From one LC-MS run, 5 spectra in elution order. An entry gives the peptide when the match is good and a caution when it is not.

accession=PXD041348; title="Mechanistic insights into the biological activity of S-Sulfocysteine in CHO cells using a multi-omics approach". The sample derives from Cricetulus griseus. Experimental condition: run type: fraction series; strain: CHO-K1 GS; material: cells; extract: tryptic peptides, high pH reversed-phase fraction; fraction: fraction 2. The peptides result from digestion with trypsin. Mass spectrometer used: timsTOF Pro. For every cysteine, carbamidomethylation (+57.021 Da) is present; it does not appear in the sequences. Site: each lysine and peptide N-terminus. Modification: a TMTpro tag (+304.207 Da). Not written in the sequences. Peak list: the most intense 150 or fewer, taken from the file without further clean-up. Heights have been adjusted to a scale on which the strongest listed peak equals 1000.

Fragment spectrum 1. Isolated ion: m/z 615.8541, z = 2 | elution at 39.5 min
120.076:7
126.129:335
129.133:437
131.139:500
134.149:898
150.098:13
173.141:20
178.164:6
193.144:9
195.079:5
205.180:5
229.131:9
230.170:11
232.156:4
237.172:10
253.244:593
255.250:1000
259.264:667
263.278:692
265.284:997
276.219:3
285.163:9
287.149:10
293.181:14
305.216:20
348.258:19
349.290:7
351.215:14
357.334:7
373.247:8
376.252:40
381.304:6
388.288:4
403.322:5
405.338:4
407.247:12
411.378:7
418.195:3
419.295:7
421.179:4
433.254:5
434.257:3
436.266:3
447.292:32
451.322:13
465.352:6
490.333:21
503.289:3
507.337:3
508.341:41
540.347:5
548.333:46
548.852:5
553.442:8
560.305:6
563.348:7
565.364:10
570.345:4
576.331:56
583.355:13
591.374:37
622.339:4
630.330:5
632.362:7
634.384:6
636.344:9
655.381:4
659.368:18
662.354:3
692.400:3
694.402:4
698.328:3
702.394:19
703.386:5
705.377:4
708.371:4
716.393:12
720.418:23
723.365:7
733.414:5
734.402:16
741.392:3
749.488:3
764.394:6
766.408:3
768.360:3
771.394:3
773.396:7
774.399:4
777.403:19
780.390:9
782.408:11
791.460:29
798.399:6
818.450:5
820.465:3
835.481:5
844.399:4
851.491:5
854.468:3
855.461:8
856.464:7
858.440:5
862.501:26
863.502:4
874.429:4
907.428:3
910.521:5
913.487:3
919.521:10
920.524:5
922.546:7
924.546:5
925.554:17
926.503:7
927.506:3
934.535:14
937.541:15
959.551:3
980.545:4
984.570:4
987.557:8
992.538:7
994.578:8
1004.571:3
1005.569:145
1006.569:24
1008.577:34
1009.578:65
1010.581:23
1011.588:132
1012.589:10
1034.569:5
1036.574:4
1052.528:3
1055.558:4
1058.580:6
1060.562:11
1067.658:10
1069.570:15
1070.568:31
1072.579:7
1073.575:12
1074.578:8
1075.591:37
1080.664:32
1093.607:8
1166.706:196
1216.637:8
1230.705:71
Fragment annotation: -
Sequence: not identified
Precursor neutral mass: 1229.694 Da

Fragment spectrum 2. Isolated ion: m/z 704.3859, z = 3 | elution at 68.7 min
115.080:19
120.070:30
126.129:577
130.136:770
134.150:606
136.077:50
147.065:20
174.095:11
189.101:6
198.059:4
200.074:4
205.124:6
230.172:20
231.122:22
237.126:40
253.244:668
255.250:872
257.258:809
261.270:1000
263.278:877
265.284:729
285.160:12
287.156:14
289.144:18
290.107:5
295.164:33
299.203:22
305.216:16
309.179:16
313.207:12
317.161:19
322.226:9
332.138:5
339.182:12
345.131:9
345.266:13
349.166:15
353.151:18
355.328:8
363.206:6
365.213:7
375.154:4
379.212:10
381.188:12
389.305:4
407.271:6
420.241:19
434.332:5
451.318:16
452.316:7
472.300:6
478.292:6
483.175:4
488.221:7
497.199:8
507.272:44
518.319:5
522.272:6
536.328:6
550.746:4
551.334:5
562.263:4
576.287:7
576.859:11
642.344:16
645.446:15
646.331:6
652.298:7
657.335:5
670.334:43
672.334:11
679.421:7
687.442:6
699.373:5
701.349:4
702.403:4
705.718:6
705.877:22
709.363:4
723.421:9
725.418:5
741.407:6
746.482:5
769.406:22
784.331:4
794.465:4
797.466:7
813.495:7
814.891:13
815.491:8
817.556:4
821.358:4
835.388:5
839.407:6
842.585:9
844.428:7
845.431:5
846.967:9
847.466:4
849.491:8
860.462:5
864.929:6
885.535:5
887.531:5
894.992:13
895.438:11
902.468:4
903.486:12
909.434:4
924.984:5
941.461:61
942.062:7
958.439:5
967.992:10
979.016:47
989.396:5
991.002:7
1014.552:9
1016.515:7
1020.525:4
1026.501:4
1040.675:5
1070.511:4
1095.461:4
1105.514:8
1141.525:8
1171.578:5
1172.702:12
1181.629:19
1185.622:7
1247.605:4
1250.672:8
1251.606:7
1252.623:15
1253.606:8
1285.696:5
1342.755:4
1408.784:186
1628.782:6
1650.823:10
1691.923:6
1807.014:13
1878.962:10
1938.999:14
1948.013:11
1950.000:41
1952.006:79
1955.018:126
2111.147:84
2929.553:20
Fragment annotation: -
Sequence: not identified
Precursor neutral mass: 2110.136 Da

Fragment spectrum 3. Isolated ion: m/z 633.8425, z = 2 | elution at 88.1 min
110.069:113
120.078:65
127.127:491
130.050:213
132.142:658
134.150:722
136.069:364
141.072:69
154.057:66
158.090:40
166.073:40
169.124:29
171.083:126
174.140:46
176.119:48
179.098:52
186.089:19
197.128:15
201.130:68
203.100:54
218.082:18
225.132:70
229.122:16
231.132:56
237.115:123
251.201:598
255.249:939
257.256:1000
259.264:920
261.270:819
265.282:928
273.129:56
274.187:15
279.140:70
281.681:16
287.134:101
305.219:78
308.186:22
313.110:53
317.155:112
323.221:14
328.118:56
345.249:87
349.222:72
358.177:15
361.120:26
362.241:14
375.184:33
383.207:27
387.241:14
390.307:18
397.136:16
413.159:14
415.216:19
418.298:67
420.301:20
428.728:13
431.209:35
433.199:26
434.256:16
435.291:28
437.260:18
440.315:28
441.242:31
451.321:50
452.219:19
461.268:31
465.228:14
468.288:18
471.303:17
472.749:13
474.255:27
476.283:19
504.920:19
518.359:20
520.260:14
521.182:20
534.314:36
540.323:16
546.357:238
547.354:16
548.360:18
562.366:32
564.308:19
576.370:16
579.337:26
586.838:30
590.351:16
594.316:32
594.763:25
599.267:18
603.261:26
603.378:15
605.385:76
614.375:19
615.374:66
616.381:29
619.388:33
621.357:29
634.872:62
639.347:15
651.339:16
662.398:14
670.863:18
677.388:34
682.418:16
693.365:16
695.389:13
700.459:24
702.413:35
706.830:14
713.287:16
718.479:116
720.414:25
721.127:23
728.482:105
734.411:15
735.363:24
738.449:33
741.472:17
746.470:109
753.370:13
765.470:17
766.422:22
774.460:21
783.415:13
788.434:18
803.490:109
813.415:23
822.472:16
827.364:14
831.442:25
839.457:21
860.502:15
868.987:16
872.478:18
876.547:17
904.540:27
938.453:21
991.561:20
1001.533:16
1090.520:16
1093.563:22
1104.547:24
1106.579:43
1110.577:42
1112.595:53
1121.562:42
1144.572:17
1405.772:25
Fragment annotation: -
Sequence: no peptide assigned
Precursor neutral mass: 1265.670 Da

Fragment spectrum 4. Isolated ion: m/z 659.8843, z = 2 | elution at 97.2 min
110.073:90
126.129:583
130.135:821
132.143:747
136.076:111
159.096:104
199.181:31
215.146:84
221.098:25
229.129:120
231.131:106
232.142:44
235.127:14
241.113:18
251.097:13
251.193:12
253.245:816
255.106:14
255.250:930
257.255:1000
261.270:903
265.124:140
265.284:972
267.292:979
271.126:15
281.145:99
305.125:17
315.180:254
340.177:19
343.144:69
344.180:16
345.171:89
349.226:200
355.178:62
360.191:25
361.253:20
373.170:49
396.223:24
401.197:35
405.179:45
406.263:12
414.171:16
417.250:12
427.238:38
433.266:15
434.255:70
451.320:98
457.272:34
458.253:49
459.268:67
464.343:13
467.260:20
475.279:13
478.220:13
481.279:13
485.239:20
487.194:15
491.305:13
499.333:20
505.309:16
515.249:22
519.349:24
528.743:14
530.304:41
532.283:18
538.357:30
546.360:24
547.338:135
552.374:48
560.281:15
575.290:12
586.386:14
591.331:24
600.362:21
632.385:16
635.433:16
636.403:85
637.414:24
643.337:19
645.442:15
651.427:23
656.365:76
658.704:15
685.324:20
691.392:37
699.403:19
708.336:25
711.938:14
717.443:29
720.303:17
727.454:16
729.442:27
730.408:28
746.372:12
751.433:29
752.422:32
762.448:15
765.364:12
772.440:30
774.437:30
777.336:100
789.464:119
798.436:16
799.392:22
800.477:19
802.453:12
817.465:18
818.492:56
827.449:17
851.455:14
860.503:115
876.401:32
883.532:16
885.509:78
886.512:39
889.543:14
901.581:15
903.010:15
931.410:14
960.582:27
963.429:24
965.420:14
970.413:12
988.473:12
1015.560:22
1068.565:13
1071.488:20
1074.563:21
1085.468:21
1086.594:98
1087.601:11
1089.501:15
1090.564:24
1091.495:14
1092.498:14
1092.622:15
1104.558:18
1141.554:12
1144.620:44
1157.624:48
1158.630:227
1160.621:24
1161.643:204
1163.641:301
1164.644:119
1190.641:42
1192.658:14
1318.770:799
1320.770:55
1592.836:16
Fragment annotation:
reporter: 130.135
reporter: 132.143
reporter: 126.129
b2: 547.338
y2-NH3: 229.129
b4: 789.464
b5: 860.503
y8: 885.509
b1: 434.255
y4: 459.268
y5: 530.304
y8 iso1: 886.512
y7: 772.440
a2: 519.349
a1: 406.263
Sequence: ELLEAVNAR, 0.25
Precursor neutral mass: 1317.754 Da

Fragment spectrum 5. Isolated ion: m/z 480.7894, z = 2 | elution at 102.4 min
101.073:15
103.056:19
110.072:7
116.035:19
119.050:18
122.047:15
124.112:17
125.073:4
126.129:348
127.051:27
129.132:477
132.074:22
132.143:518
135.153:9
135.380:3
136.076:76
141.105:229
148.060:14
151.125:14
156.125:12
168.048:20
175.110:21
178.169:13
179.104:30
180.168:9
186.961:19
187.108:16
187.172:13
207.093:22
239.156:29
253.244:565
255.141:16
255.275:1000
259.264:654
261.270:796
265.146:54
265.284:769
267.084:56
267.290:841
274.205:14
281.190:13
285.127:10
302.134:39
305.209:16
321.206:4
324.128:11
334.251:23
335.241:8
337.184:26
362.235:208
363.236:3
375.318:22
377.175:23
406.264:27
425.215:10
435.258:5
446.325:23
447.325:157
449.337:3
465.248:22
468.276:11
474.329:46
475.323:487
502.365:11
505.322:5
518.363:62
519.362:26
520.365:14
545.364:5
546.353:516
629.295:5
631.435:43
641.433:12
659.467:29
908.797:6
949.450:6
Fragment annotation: -
Sequence: unknown
Precursor neutral mass: 959.564 Da